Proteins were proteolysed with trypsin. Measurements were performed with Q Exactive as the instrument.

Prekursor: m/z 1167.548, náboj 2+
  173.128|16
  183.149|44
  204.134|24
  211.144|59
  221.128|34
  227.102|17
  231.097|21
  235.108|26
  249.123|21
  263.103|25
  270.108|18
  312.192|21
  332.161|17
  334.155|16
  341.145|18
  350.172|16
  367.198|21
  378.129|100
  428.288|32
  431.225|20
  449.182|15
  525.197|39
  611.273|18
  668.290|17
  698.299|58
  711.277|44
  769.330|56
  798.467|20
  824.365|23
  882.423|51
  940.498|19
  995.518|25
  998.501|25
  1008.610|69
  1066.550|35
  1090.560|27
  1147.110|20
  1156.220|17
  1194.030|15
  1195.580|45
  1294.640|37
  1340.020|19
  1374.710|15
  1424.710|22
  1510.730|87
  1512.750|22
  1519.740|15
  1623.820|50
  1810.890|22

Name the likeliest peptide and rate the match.
DFDFWLSEVEALLASEDYGK
Confidence: near certain

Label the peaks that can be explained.
y2 = 204.134; a2 = 235.108; b2 = 263.103; internal-FW = 334.155; y3-17 = 350.172; y3 = 367.198; b3 = 378.129; internal-DFW = 449.182; b4 = 525.197; y5 = 611.273; y6 = 698.299; b5 = 711.277; y7 = 769.330; b6 = 824.365; y8 = 882.423; y9 = 995.518; y10 = 1066.550; y11 = 1195.580; y12 = 1294.640; y14 = 1510.730; y15 = 1623.820

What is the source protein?
Spectrin alpha chain, non-erythrocytic 1 (Sptan1, P16546), residues 1669 to 1688.

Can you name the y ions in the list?
y2, y3, y5, y6, y7, y8, y9, y10, y11, y12, y14 and y15.

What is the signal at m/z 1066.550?
m/z 1066.550: y10, the last 10 residues (ALLASEDYGK), charge 1+.

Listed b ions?
b2, b3, b4, b5 and b6.